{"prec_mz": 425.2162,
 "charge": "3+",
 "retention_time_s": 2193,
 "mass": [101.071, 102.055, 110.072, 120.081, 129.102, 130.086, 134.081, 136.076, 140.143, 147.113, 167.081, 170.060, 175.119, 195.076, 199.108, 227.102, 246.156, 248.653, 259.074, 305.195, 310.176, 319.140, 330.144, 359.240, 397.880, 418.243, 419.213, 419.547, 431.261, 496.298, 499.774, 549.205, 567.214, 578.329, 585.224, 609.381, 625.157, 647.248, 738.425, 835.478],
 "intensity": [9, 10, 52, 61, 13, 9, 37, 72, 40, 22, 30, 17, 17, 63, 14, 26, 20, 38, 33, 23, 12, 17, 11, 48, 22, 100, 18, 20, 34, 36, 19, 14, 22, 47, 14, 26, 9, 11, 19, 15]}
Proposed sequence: QM(+15.99)YPELHIAR (0.99)
Precursor error: -1.3 ppm
Matched intensity: 56%
Cleavages seen: 8 of 9
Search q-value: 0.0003
Species: Mus musculus
Neutral mass: 1272.627 Da
Residues the ladder does not order: Q1-M2
Peak labels:
418.243 → y7^2
136.076 → immonium Y
110.072 → immonium H
359.240 → y3
248.653 → y4^2
496.298 → y4
259.074 → b2-NH3
609.381 → y5
227.102 → int. PE
305.195 → y5^2
419.547 → precursor-H2O^3 M+1
246.156 → y2
499.774 → y8^2
738.425 → y6
419.213 → precursor-H2O^3
175.119 → y1
835.478 → y7
199.108 → int. PE-CO
647.248 → b5-H2O
102.055 → immonium E
101.071 → a1

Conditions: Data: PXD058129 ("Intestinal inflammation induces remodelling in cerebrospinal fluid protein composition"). Biological source: Mus musculus. Recorded for this sample: material: cerebrospinal fluid; extract: ENRICH-iST bead enrichment. The protein sample was treated with trypsin for digestion. Data were collected on Q Exactive.